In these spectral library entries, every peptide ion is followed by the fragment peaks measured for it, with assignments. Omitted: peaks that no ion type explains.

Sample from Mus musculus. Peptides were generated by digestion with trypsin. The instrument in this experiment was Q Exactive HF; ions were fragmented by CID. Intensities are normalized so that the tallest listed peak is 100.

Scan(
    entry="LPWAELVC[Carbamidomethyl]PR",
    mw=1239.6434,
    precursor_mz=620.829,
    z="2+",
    m_z=[355.178,387.207,397.220,415.172,432.206,468.261,484.223,531.273,597.306,644.357,773.399,844.436,1030.515,1031.524,1127.569],
    rel=[18,5,6,11,19,13,24,29,14,55,65,100,40,42,84],
    label=["int. PWA","y6²⁺","b3","y3-NH3","y3","b4","int. PWAE","y4","b5","y5","y6","y7","y8","y8 M+1","y9"]
)
Estimated probability: 0.99